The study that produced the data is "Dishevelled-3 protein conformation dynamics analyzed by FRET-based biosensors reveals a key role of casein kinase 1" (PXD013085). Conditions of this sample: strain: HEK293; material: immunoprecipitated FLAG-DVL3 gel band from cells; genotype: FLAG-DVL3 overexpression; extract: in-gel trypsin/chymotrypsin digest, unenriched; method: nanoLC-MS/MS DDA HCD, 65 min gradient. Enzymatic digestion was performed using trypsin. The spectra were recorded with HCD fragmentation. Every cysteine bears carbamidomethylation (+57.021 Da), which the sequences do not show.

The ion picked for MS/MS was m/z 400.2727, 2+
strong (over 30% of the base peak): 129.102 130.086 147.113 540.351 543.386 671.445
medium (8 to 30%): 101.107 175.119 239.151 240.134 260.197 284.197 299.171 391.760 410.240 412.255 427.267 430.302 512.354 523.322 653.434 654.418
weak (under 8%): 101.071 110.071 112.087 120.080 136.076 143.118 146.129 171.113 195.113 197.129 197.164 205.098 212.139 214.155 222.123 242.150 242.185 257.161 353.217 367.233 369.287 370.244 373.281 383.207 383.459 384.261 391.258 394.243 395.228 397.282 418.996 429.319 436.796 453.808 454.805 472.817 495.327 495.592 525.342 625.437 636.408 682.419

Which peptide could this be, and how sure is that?
KQGILLK (strong, 85%); KQIGLLK (very weak, 10%)
The order of two neighbouring residues is in doubt.

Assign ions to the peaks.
{"y1": 147.113, "y2": 260.197, "y3": 373.281, "y5": 543.386, "y6": 671.445, "b2": 257.161, "b4": 427.267, "b5": 540.351, "b6": 653.434, "y1-H2O": 129.102, "y1-NH3": 130.086, "y2-H2O": 242.185, "y6-NH3": 654.418, "b2-H2O": 239.151, "b2-NH3": 240.134, "b4-NH3": 410.240, "b5-NH3": 523.322, "b6-NH3": 636.408, "a1": 101.107, "a5": 512.354, "a6": 625.437, "p-NH3^2": 391.760, "internal GI-CO": 143.118, "internal GI": 171.113, "internal GIL": 284.197, "internal QGI": 299.171, "internal GILL": 397.282, "internal QGIL": 412.255, "immonium Q": 101.071}

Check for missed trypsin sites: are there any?
Missed after K1; count 1.

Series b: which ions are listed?
b2, b4, b5 and b6.

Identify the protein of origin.
Arf-GAP with GTPase, ANK repeat and PH domain-containing protein 3 (AGAP3, Q96P47), residues 370 to 376 (not unique: other genes encoding it, 1).

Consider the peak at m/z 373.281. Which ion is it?
Ion y3 is the peak at m/z 373.281: the last 3 residues (LLK), charge 1+.